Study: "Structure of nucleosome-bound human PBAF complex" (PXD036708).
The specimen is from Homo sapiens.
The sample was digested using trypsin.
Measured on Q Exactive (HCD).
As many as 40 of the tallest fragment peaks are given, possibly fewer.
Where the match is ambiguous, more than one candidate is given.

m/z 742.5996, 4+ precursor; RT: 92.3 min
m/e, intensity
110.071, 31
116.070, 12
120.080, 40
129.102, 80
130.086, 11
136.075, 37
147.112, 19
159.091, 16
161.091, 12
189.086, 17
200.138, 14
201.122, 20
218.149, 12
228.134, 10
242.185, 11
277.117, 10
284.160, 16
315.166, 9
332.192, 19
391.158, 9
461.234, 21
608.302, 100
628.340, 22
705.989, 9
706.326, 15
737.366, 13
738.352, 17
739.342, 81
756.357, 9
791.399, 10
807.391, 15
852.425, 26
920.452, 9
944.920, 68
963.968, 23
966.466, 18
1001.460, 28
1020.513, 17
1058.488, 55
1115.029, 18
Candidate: LKNQEYETLDHLEC[+57.0215]DLNLMFENAK
Conf.: 0.90
Other possibilities: none in contention
Elemental formula: C128H199N33O44S2 | Error: -3.3 ppm | Backbone bonds with an ion: 11 of 23 | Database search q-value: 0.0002 | Source protein: Protein polybromo-1 (PBRM1, Q86U86) | Taxon: Homo sapiens | Neutral mass: 2966.369 Da
Fragment ions: 147.112: y1, 218.149: y2, 332.192: y3, 461.234: y4, 608.302: y5, 739.342: y6, 852.425: y7, 966.466: y8, 242.185: b2, 807.391: b13++, 944.920: b15++, 1001.460: b16++, 1058.488: b17++, 705.989: b17+++, 1115.029: b18++, 129.102: y1-H2O, 130.086: y1-NH3, 200.138: y2-H2O, 201.122: y2-NH3, 315.166: y3-NH3, 228.134: internal-LN, 277.117: internal-FE, 391.158: internal-FEN, 110.071: H immonium, 120.080: F immonium, 136.075: Y immonium, 706.326: b17+++ isotope